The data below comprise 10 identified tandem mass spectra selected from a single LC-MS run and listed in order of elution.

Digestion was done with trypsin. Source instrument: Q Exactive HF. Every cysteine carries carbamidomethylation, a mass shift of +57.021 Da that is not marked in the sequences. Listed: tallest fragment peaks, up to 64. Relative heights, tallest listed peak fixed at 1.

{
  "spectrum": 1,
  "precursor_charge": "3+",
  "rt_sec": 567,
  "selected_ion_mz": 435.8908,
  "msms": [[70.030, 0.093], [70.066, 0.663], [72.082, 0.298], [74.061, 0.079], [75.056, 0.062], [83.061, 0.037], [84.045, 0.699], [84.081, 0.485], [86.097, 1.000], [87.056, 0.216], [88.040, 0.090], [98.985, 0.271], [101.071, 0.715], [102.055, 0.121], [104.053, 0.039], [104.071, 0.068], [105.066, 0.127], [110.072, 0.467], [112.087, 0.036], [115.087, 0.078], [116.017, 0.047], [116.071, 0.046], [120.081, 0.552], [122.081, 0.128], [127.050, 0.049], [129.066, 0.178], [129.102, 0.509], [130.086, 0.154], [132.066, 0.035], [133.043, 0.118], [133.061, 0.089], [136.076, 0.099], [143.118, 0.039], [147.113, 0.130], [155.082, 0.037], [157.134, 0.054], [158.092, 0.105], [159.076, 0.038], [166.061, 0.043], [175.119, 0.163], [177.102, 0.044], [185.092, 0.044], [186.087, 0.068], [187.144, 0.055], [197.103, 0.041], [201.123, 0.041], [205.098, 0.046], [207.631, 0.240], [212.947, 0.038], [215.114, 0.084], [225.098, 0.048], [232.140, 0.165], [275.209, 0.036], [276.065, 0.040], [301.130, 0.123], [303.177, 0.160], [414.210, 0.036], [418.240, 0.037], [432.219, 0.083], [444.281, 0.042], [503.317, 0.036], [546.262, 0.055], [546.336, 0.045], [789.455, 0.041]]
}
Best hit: GALDCSGVKDRK (90%)
Neutral mass: 1304.651 Da; Residues whose order the peaks leave open: G1-A2, L3-C5, S6-V8, D10-R11
Fragment annotation:
imm(V) 72.082
y1++ 74.061
imm(K-NH3) 84.081
imm(L/I) 86.097
imm(D) 88.040
a2+ 101.071
imm(R-NH3) 112.087
b2+ 129.066
y1-H2O+ 129.102
y1-NH3+ 130.086
imm(C(cam)) 133.043
y1+ 147.113
y3+ 418.240
y4+ 546.336
y7+ 789.455

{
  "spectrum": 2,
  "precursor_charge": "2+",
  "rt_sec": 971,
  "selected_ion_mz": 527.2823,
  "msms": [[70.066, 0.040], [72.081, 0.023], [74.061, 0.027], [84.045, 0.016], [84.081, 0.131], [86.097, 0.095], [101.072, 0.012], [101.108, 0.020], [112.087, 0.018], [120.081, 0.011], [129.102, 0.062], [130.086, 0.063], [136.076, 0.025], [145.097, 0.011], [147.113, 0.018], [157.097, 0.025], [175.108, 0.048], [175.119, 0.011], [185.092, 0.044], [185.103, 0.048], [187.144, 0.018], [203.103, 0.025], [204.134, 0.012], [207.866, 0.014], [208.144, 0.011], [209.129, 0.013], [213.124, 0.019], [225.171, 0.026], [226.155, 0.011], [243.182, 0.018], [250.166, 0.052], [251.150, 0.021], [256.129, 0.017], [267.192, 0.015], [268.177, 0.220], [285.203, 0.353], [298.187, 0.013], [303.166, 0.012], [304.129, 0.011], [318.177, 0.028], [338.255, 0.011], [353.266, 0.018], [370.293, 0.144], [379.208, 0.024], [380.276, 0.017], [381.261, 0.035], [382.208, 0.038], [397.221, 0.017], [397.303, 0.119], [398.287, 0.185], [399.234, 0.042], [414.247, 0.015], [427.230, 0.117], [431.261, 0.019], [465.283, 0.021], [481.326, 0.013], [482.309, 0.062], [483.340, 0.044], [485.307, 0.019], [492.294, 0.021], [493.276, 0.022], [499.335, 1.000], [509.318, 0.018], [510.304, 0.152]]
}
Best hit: TTASYVINGK (90%)
Neutral mass: 1052.550 Da; Residues whose order the peaks leave open: A3-V6
Fragment annotation:
imm(V) 72.081
a1+ 74.061
imm(K-NH3) 84.081
imm(L/I) 86.097
imm(K) 101.108
y1-H2O+ 129.102
y1-NH3+ 130.086
imm(Y) 136.076
y1+ 147.113
a2+ 175.108
b2-H2O+ 185.092
b2+ 203.103
y2+ 204.134
b3-H2O+ 256.129
y3+ 318.177
y4+ 431.261

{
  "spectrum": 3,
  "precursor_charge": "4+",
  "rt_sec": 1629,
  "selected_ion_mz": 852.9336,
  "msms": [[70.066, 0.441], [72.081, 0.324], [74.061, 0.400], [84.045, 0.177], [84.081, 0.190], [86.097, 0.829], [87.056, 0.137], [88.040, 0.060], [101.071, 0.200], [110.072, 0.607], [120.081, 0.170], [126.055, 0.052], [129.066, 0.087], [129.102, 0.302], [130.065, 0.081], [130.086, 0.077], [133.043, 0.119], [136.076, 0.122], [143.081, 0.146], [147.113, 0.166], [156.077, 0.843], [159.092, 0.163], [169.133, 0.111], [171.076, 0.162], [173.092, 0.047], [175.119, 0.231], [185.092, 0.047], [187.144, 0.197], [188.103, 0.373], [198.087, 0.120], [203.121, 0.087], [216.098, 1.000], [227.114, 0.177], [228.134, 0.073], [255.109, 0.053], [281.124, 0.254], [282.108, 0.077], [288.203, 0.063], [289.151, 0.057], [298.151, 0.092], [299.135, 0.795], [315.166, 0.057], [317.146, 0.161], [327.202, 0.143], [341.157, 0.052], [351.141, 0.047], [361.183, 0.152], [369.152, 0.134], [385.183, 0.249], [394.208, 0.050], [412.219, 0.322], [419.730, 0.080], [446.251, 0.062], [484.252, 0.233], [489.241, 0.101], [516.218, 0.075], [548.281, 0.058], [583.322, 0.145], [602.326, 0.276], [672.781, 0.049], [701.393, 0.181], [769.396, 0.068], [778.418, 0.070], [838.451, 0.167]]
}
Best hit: NTTIPTKHSQVFSTAEDNQSAVTIHVLQGER (90%)
Neutral mass: 3407.705 Da; Residues whose order the peaks leave open: N1-T2, I4-I24, G29-E30
Fragment annotation:
imm(P) 70.066
imm(V) 72.081
imm(T) 74.061
imm(E-H2O) 84.045
imm(K-NH3) 84.081
imm(L/I) 86.097
a1+ 87.056
imm(D) 88.040
imm(Q) 101.071
imm(H) 110.072
imm(F) 120.081
int. TA 173.092
y1+ 175.119
a2+ 188.103
b2-H2O+ 198.087
b2+ 216.098
int. QV 228.134
a3+ 289.151
b3-H2O+ 299.135
int. SQV 315.166
b3+ 317.146
int. PTK 327.202
y3+ 361.183
b4-H2O+ 412.219
y7++ 419.730
y4+ 489.241
y5+ 602.326
y6+ 701.393
y7+ 838.451

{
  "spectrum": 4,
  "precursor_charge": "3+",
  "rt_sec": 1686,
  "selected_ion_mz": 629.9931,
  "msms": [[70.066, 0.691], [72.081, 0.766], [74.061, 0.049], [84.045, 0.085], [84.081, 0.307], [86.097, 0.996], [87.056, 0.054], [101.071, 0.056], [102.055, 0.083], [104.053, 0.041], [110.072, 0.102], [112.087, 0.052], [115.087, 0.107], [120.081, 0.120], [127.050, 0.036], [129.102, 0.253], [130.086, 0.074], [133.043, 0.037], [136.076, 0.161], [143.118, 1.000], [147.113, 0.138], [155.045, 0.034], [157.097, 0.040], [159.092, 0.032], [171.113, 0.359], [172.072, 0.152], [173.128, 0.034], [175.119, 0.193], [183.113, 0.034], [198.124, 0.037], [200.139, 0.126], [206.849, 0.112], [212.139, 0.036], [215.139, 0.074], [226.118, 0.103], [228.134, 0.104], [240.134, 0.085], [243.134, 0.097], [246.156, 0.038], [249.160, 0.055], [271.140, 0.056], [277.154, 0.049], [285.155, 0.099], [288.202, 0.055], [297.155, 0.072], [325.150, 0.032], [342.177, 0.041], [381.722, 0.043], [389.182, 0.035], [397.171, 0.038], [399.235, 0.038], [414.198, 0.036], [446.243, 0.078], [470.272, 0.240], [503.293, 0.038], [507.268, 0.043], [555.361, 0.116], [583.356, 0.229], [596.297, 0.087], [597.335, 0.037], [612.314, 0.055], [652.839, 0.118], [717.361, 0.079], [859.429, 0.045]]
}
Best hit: AVGNLELANDEVRFNAR (99%)
Neutral mass: 1886.957 Da; Residues whose order the peaks leave open: A1-V2, A8-D10, V12-R13, F14-N15
Fragment annotation:
imm(V) 72.081
imm(E-H2O) 84.045
imm(L/I) 86.097
imm(N) 87.056
imm(E) 102.055
imm(R-NH3) 112.087
imm(F) 120.081
int. VG-CO 129.102
a2+ 143.118
int. VG 157.097
b2+ 171.113
int. GN 172.072
y1+ 175.119
a3+ 200.139
int. LE-CO 215.139
b3+ 228.134
int. LE 243.134
y2+ 246.156
int. VGN 271.140
int. GNL 285.155
b4-NH3+ 325.150
b4+ 342.177
y6++ 381.722
int. GNLE 414.198
y7++ 446.243
y4+ 507.268
y10++ 596.297
y11++ 652.839
y12++ 717.361
y15++ 859.429

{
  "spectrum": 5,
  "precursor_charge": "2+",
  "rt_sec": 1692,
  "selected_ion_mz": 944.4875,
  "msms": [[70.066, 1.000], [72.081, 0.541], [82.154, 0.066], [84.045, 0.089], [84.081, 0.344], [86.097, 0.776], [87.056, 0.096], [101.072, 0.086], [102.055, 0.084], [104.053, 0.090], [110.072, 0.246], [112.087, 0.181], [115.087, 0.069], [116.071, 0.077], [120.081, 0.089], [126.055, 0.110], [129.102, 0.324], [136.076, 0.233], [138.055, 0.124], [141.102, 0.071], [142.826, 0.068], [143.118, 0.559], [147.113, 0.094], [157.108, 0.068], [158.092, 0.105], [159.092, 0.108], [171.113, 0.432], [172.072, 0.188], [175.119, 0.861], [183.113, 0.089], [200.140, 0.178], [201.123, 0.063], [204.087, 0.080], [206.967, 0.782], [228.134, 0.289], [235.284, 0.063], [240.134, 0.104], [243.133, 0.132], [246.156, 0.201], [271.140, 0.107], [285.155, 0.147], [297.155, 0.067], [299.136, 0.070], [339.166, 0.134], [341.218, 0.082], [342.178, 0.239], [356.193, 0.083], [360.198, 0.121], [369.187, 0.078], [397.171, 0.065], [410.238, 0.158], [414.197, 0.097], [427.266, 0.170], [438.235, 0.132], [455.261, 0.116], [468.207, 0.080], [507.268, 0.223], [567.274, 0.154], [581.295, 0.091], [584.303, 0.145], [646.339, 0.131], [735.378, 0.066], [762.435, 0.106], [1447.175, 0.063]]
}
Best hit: AVGNLELANDEVRFNAR (99%)
Neutral mass: 1886.960 Da; Residues whose order the peaks leave open: A1-V2, L7-E11, V12-R13
Fragment annotation:
imm(V) 72.081
imm(E-H2O) 84.045
imm(L/I) 86.097
imm(N) 87.056
imm(E) 102.055
imm(R-NH3) 112.087
imm(F) 120.081
a2+ 143.118
y1-H2O+ 157.108
y1-NH3+ 158.092
b2+ 171.113
int. GN 172.072
y1+ 175.119
a3+ 200.140
b3+ 228.134
int. LE 243.133
y2+ 246.156
int. VGN 271.140
int. GNL 285.155
b4+ 342.178
y3+ 360.198
int. GNLE 414.197
a5+ 427.266
b5-NH3+ 438.235
b5+ 455.261
y4+ 507.268
b6-NH3+ 567.274
b6+ 584.303
y5-NH3+ 646.339
y6+ 762.435

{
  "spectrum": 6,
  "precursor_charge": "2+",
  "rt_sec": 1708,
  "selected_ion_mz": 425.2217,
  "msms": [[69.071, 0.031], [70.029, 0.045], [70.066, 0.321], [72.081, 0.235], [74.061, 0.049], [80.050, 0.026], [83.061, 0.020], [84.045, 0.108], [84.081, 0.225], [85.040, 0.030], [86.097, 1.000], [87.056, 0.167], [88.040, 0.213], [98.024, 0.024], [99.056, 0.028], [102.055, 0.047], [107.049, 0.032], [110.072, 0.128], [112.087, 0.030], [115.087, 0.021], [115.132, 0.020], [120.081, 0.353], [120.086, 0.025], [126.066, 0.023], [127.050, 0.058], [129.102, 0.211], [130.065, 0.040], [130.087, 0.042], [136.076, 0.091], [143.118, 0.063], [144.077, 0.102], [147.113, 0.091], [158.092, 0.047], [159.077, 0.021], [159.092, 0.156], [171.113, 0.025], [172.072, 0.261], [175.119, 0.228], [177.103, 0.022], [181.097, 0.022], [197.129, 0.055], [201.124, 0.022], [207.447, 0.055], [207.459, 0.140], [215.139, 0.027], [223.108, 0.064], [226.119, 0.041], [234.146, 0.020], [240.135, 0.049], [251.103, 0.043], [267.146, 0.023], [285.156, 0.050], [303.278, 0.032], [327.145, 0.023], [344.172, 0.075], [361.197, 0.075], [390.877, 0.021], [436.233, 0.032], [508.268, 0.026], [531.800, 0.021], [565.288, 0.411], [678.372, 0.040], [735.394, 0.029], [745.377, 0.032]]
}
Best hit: NGLGFWR (99%)
Neutral mass: 848.429 Da; Residues whose order the peaks leave open: none
Fragment annotation:
imm(L/I) 86.097
a1+ 87.056
imm(R-NH3) 112.087
imm(F) 120.081
int. GL-CO 143.118
a2+ 144.077
y1-NH3+ 158.092
imm(W) 159.092
int. GL 171.113
b2+ 172.072
y1+ 175.119
b3-H2O+ 267.146
b3+ 285.156
y2-NH3+ 344.172
y2+ 361.197
y3+ 508.268
y4+ 565.288
y5+ 678.372
y6+ 735.394

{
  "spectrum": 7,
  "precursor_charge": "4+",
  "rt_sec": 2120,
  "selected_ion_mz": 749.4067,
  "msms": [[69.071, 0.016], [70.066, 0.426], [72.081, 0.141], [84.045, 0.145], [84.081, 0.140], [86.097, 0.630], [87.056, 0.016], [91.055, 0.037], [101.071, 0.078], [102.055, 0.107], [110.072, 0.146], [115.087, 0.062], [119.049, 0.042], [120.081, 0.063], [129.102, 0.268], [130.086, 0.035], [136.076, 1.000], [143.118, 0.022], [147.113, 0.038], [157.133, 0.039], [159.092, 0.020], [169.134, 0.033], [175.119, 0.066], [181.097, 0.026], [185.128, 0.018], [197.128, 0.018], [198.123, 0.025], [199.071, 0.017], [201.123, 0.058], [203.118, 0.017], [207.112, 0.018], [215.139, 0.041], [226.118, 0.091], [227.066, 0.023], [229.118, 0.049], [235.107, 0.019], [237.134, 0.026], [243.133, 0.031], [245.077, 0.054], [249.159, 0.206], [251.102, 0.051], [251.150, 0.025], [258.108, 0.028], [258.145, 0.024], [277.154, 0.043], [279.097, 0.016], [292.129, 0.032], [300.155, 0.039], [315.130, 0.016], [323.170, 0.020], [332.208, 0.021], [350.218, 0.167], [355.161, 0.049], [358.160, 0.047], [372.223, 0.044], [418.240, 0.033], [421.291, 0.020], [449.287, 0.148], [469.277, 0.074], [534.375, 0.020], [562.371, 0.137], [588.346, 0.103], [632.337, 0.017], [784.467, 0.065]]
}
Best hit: VLHVIPQEYAIDYQEGIKNPVGLSGVR (90%)
Neutral mass: 2993.598 Da; Residues whose order the peaks leave open: V1-H3, P6-N19, P20-V21, G22-L23, S24-V26
Fragment annotation:
imm(P) 70.066
imm(V) 72.081
imm(E-H2O) 84.045
imm(K-NH3) 84.081
imm(L/I) 86.097
imm(N) 87.056
imm(Q) 101.071
imm(E) 102.055
imm(H) 110.072
imm(Y) 136.076
int. AI-CO 157.133
int. PV-CO 169.134
y1+ 175.119
int. AI 185.128
int. PV 197.128
int. PQ-CO 198.123
int. LS 201.123
int. YA-CO 207.112
int. PQ 226.118
int. ID 229.118
int. YA 235.107
int. HV 237.134
int. DY-CO 251.102
int. LH 251.150
int. QE 258.108
int. GLS 258.145
int. DY 279.097
int. YQ 292.129
int. AID 300.155
int. QEG 315.130
b3-H2O+ 332.208
b3+ 350.218
int. PQE 355.161
y4+ 418.240
a4+ 421.291
b4+ 449.287
a5+ 534.375
b5+ 562.371
y6+ 588.346
y8+ 784.467

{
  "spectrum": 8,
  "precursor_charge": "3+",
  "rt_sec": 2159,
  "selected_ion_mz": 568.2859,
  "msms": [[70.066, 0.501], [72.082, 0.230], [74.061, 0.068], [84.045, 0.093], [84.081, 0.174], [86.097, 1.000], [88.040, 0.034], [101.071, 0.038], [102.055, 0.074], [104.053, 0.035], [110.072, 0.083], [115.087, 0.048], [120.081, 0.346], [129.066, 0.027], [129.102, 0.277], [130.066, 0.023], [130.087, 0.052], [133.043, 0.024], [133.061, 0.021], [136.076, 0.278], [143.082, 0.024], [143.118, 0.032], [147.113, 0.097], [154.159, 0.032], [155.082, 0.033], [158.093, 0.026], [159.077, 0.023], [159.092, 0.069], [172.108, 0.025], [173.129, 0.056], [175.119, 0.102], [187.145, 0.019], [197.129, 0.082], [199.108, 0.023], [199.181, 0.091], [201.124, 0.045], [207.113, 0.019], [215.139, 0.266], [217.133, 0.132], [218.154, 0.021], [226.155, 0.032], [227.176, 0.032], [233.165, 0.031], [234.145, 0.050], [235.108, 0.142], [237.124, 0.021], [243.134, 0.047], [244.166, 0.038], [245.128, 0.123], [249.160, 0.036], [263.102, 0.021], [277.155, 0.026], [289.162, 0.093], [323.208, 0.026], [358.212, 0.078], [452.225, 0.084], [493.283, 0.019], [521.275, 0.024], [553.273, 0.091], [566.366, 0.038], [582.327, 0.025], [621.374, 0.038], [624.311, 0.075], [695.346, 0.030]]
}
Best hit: EIPFLYASSAATYGGR (90%)
Neutral mass: 1701.836 Da; Residues whose order the peaks leave open: E1-I2, P3-S9
Fragment annotation:
imm(P) 70.066
imm(T) 74.061
imm(E-H2O) 84.045
imm(L/I) 86.097
a1+ 102.055
int. AA-CO 115.087
imm(F) 120.081
imm(Y) 136.076
int. AA 143.082
y1-NH3+ 158.093
int. AS 159.077
y1+ 175.119
int. YA-CO 207.113
a2+ 215.139
int. PF-CO 217.133
int. YA 235.108
b2+ 243.134
int. PF 245.128
int. LY-CO 249.160
int. LY 277.155
y3+ 289.162
int. IPF 358.212
y4+ 452.225
int. PFLY 521.275
y5+ 553.273
b5-H2O+ 582.327
y6+ 624.311
y7+ 695.346

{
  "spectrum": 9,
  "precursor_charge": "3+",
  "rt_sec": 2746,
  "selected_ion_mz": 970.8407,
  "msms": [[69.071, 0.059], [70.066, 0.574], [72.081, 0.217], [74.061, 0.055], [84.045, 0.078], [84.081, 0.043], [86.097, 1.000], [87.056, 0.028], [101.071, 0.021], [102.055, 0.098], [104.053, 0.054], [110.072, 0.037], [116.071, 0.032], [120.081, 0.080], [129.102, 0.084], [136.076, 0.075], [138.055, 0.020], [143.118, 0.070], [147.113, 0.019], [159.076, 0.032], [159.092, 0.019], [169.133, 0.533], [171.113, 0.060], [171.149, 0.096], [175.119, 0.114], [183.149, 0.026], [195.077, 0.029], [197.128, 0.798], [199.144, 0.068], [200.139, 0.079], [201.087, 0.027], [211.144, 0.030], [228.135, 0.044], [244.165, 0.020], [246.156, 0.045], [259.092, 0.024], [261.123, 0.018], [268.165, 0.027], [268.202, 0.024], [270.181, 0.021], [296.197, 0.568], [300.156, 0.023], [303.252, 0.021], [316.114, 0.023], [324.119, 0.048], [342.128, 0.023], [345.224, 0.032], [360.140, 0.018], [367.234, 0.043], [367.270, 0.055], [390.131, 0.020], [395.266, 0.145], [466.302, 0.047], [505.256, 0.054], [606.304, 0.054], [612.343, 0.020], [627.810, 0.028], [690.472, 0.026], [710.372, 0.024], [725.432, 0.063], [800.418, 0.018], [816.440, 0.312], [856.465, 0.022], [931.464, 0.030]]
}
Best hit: NLDRLLMEETGIPVVVAEDPLTCVAR (90%)
Neutral mass: 2909.500 Da; Residues whose order the peaks leave open: N1-L2, D3-L5, E8-E18, P20-L21
Fragment annotation:
imm(P) 70.066
imm(V) 72.081
imm(T) 74.061
imm(E-H2O) 84.045
imm(L/I) 86.097
a1+ 87.056
imm(E) 102.055
imm(M) 104.053
int. GI-CO 143.118
int. TG 159.076
int. PV-CO 169.133
int. GI 171.113
int. VV-CO 171.149
y1+ 175.119
int. IP-CO 183.149
int. PV 197.128
int. VV 199.144
a2+ 200.139
int. AE 201.087
int. IP 211.144
b2+ 228.135
y2+ 246.156
int. EE 259.092
int. GIP 268.165
int. VVA 270.181
int. PVV 296.197
int. VAE 300.156
int. AED 316.114
int. EDP-H2O 324.119
int. EDP 342.128
y3+ 345.224
int. EET 360.140
int. GIPV 367.234
int. MEE 390.131
int. PVVV 395.266
int. PVVVA 466.302
y4+ 505.256
y5+ 606.304
b5+ 612.343
b11-H2O++ 627.810
b6+ 725.432
y7+ 816.440
b7+ 856.465
y8+ 931.464

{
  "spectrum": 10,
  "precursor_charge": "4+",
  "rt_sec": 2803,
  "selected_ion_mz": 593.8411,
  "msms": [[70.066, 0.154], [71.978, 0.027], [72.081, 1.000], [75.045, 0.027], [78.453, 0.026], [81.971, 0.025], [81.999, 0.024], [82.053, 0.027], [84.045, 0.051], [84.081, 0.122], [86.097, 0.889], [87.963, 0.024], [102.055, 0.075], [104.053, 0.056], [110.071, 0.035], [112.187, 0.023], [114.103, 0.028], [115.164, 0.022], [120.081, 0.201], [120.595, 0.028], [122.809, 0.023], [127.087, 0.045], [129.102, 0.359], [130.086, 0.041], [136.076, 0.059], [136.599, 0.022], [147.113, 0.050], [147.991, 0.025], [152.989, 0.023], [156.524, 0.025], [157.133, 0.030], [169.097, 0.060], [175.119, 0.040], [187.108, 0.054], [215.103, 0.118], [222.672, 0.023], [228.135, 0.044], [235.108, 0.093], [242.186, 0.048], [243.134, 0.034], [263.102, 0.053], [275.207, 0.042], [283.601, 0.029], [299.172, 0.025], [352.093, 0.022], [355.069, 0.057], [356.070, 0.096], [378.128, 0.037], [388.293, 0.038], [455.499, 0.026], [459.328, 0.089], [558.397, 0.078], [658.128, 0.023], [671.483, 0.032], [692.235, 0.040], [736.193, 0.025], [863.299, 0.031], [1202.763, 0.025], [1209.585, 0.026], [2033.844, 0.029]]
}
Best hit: VDFDADKLKENLEALLVALKK (90%)
Neutral mass: 2371.335 Da; Residues whose order the peaks leave open: V1-D2, F3-L15
Fragment annotation:
imm(V) 72.081
imm(E-H2O) 84.045
imm(K-NH3) 84.081
imm(L/I) 86.097
imm(E) 102.055
imm(F) 120.081
y1-H2O+ 129.102
y1-NH3+ 130.086
y1+ 147.113
a2+ 187.108
b2+ 215.103
int. NL 228.135
int. DF-CO 235.108
int. KL 242.186
int. LE 243.134
int. DF 263.102
y2+ 275.207
int. DFD 378.128
y3+ 388.293
y4+ 459.328
y5+ 558.397
y6+ 671.483